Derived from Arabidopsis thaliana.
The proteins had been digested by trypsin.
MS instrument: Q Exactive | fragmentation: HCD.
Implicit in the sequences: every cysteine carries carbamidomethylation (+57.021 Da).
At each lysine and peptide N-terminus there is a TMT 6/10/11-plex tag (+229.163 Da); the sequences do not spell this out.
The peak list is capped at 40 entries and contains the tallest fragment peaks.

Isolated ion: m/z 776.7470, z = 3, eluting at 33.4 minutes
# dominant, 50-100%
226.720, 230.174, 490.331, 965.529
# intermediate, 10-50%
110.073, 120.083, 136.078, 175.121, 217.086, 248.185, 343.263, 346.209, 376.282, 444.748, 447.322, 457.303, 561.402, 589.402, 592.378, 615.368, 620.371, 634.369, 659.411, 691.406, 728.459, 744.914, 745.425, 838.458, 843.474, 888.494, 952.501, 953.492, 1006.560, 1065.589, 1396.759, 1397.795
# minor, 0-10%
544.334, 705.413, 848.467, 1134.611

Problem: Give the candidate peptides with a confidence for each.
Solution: VQYAM(+15.99)NLEQYDIAQQLR
Estimated probability: 99%

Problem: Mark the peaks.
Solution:
y1	175.121
y4	544.334
y5	615.368
y6	728.459
y7	843.474
y8	1006.560
y9	1134.611
b2	457.303
b3	620.371
b4	691.406
b5	838.458
b6	952.501
b7	1065.589
b6-CH4SO	888.494
a3	592.378
Y immonium	136.078
whole tag	230.174
b6 13C	953.492
Looks chimeric with: LFVPYAEEK (2+), giving y1 376.282, b2 490.331, b3 589.402, y3 634.369, y4 705.413, y6 965.529